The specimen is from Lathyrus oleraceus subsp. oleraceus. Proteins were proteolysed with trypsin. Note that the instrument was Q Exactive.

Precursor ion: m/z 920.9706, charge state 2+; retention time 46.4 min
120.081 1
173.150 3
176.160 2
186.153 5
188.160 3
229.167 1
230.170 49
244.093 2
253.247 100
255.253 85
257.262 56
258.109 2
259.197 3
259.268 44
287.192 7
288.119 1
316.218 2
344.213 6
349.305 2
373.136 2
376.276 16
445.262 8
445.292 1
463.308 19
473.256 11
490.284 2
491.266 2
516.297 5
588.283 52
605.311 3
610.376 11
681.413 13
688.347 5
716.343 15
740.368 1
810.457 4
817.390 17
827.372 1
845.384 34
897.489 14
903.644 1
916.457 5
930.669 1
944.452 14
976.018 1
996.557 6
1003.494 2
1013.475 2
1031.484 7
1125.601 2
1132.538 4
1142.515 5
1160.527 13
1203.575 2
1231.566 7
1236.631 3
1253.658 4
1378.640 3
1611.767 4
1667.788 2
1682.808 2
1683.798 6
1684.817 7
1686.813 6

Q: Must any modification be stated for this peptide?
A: Yes. To report: a TMT 6/10/11-plex tag on the N-terminus and a TMT 6/10/11-plex tag on K13.

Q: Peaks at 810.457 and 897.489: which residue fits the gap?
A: The gap is 87.032, which matches serine (S), residue mass 87.032.

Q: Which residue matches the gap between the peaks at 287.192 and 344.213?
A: The difference is 57.021, which corresponds to glycine (G), residue mass 57.021.

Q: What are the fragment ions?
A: 376.276 = y1+, 463.308 = y2+, 610.376 = y3+, 681.413 = y4+, 810.457 = y5+, 897.489 = y6+, 996.557 = y7+, 1125.601 = y8+, 1253.658 = y9+, 287.192 = b1+, 344.213 = b2+, 473.256 = b3+, 588.283 = b4+, 716.343 = b5+, 845.384 = b6+, 944.452 = b7+, 1031.484 = b8+, 1160.527 = b9+, 1231.566 = b10+, 1378.640 = b11+, 1236.631 = y9-NH3+, 740.368 = y11-H2O++, 827.372 = b6-H2O+, 1013.475 = b8-H2O+, 1142.515 = b9-H2O+, 259.197 = a1+, 316.218 = a2+, 445.262 = a3+, 688.347 = a5+, 817.390 = a6+, 916.457 = a7+, 1003.494 = a8+, 1132.538 = a9+, 1203.575 = a10+, 288.119 = int(SEA), 373.136 = int(EDQ), 120.081 = imm F, 230.170 = cleaved tag

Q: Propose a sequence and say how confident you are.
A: [TMT6plex]-GGEDQEVSEAFSK[TMT6plex], confident, 99%